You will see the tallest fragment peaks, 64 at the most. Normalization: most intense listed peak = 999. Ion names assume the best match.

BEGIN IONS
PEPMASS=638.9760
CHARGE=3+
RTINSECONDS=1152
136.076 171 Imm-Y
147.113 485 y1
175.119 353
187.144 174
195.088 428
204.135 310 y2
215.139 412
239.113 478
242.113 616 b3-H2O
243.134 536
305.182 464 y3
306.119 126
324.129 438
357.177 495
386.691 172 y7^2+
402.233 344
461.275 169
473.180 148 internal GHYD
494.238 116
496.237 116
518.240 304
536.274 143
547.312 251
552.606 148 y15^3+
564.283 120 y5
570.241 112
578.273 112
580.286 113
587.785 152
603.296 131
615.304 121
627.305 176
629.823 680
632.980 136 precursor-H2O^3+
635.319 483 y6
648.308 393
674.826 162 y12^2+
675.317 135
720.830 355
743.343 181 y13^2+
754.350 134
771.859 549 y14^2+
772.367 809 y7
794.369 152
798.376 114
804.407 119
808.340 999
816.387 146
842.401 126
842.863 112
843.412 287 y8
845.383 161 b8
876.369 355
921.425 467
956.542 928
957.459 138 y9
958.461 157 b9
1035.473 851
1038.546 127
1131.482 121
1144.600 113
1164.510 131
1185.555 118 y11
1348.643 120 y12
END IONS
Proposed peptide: ASTIGHYDINAHAC[+57.0215]VTGK
Confidence in the match: firm
Formula: C81H127N25O27S; Monoisotopic mass: 1913.9054 Da; Precursor mass error: +0.4 ppm; Explained intensity: 32%; Bond coverage: 14 of 17; Measured neutral mass: 1913.906 Da; Residues the ladder does not order: A1-T3, C14-V15

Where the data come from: Source organism: Homo sapiens. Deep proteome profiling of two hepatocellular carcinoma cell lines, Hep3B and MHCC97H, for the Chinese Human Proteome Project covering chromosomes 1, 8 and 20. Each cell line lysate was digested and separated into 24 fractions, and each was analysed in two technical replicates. The sample: run type: fraction series; strain: Hep3B; material: cells; health: hepatocellular carcinoma; method: Q Exactive, data-dependent LC-MS/MS; fraction: fraction 4. MS/MS fragmentation: HCD.